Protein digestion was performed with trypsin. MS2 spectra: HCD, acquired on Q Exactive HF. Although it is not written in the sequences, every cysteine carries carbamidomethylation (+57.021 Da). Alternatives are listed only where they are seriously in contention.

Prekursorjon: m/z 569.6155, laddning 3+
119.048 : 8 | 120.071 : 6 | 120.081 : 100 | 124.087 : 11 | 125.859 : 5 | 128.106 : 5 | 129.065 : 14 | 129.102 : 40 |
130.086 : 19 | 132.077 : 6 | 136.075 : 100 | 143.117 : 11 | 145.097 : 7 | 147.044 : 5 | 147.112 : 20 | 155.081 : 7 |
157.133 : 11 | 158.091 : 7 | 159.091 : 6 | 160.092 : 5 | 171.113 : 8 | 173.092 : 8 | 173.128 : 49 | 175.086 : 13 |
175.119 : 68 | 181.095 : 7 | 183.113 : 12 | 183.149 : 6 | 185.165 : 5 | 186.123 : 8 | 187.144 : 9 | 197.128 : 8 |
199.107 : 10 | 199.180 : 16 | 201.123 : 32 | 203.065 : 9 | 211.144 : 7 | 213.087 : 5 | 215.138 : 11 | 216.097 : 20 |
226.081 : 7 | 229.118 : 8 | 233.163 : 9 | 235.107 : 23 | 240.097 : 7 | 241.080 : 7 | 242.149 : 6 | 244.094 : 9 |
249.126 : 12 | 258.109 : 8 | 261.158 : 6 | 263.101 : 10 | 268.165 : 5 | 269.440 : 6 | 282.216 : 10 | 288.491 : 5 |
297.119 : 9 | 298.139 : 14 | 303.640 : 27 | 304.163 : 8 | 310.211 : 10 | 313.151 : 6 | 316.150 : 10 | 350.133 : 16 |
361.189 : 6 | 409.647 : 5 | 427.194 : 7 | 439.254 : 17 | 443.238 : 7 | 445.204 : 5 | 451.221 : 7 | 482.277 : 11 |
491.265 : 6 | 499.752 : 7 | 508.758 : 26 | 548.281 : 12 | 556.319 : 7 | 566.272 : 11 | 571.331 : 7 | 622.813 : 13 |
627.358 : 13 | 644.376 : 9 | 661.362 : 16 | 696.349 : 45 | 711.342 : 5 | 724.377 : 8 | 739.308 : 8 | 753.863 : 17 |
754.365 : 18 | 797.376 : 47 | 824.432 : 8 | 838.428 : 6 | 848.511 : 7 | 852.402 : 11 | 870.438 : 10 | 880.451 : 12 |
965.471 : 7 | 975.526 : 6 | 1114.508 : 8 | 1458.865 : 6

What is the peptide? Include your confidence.
1. ISDFLDENEALRER (confidence 99%)

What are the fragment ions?
175.119 -> y1, 304.163 -> y2, 644.376 -> y5, 508.758 -> y8 2+, 566.272 -> y9 2+, 622.813 -> y10 2+, 696.349 -> y11 2+, 753.863 -> y12 2+, 797.376 -> y13 2+, 201.123 -> b2, 316.150 -> b3, 158.091 -> y1-NH3, 443.238 -> y3-NH3, 556.319 -> y4-NH3, 627.358 -> y5-NH3, 870.438 -> y7-NH3, 499.752 -> y8-H2O 2+, 1114.508 -> y9-NH3, 183.113 -> b2-H2O, 298.139 -> b3-H2O, 445.204 -> b4-H2O, 173.128 -> a2, 350.133 -> SDF internal, 120.081 -> Imm-F, 754.365 -> y12 2+ M+1

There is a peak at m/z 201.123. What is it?
It is b2 at m/z 201.123: the first 2 residues (IS), charge 1+.

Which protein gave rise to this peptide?
Centrosomal protein of 290 kDa (CEP290, O15078, Homo sapiens), residues 493 to 506.